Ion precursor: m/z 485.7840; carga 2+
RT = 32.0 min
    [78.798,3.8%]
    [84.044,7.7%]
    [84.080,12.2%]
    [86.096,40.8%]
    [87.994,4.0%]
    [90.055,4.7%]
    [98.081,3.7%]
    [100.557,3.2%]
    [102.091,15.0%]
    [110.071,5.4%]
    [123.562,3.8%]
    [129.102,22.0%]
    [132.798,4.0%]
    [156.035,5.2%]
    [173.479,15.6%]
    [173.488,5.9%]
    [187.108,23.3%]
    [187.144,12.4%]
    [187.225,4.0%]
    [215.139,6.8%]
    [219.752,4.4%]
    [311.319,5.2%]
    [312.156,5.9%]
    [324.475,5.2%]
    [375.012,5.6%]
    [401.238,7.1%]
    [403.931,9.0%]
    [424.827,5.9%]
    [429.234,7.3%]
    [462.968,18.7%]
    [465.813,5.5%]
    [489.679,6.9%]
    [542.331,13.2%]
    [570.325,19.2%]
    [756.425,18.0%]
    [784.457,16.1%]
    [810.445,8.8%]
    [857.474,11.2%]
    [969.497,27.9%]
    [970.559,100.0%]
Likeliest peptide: ITDVVKQPA
Chance of being right: 99%
Modified residues: none
Calculated mass: 969.5495 Da
Mass error: +4.1 ppm
Share of listed intensity explained: 57%
Bonds covered: 5 of 8
Protein: Roundabout homolog 2 (ROBO2, Q9HCK4)
Order taken from the database: D3-V4, V5-Q7
Ions assigned:
    [78.798,3.8%] [none]
    [84.044,7.7%] [imm(Q-NH3)]
    [84.080,12.2%] [imm(K-NH3)]
    [86.096,40.8%] [imm(L/I)]
    [87.994,4.0%] [none]
    [90.055,4.7%] [y1]
    [98.081,3.7%] [none]
    [100.557,3.2%] [none]
    [102.091,15.0%] [none]
    [110.071,5.4%] [none]
    [123.562,3.8%] [none]
    [129.102,22.0%] [none]
    [132.798,4.0%] [none]
    [156.035,5.2%] [none]
    [173.479,15.6%] [none]
    [173.488,5.9%] [none]
    [187.108,23.3%] [y2]
    [187.144,12.4%] [a2]
    [187.225,4.0%] [none]
    [215.139,6.8%] [b2]
    [219.752,4.4%] [none]
    [311.319,5.2%] [none]
    [312.156,5.9%] [b3-H2O]
    [324.475,5.2%] [none]
    [375.012,5.6%] [none]
    [401.238,7.1%] [a4]
    [403.931,9.0%] [none]
    [424.827,5.9%] [none]
    [429.234,7.3%] [b4]
    [462.968,18.7%] [none]
    [465.813,5.5%] [none]
    [489.679,6.9%] [none]
    [542.331,13.2%] [y5]
    [570.325,19.2%] [none]
    [756.425,18.0%] [y7]
    [784.457,16.1%] [b7]
    [810.445,8.8%] [none]
    [857.474,11.2%] [y8]
    [969.497,27.9%] [none]
    [970.559,100.0%] [prec]

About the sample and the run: Source species: Homo sapiens. Experimental condition: run type: fraction series; strain: SK-N-MC expressing HLA-A*02:01; material: cells; health: Ewing sarcoma; treatment: untreated; extract: HLA class I peptides (bb7.2 immunoprecipitation); fraction: 10. There was no protease digestion in this experiment. The instrument used was Orbitrap Fusion.